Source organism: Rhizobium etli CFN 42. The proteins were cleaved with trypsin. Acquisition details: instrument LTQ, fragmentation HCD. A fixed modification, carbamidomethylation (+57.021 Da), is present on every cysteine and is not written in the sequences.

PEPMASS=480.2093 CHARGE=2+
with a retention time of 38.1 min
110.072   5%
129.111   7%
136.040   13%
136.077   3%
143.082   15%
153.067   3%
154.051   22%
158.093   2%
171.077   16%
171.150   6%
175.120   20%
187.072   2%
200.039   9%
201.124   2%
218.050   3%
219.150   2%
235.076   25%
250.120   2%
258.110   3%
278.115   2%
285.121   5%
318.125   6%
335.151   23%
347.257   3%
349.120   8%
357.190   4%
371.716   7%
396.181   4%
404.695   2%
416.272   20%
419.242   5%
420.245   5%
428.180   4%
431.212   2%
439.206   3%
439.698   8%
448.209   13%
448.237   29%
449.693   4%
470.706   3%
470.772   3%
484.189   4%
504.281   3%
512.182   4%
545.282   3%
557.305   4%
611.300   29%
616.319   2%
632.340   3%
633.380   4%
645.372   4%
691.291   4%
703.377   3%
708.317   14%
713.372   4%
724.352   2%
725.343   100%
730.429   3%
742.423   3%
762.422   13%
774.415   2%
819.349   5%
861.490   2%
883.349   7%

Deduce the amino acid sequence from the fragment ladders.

Since the precursor at m/z 480.2093 has charge 2+, its neutral mass is 958.404 Da.

y fragments, read from the C-terminus, starting with one water and one proton (19.018):
y1 175.120: +156.102 = R
y2 335.151: +160.031 = C(+57.02)
y3 448.237: +113.086 = L/I
y4 611.300: +163.063 = Y
y5 725.343: +114.043 = N
Between the last y ion and the whole peptide (MH+): 234.07 = a gap, perhaps M(+15.99) + S

Starting from a proton (1.007), the b series reads from the N-terminus:
b2 235.076: +234.069 = a gap, perhaps M(+15.99) + S
b3 349.120: +114.044 = N
b4 512.182: +163.062 = Y
Last b -> MH+ - H2O (whole peptide): 429.22 = residues left unassigned

Sequence with mass gaps: {234.069}NYLCR. Any L could be I.

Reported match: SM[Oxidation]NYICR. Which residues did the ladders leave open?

- SM[Oxidation]: calculated 234.067, observed 234.069
Whole peptide: calculated 958.400 Da, measured 958.404.

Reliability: 0.99
Assigned peaks: 175.12 -> y1, 335.15 -> y2, 448.24 -> y3, 611.30 -> y4, 725.34 -> y5, 235.08 -> b2, 349.12 -> b3, 512.18 -> b4, 158.09 -> y1-NH3, 318.13 -> y2-NH3, 431.21 -> y3-NH3, 708.32 -> y5-NH3, 428.18 -> y6-NH3^2, 171.08 -> b2-CH4SO, 285.12 -> b3-CH4SO, 484.19 -> a4, 448.21 -> precursor-CH4SO^2, 250.12 -> int NY-CO, 278.12 -> int NY, 136.08 -> imm(Y)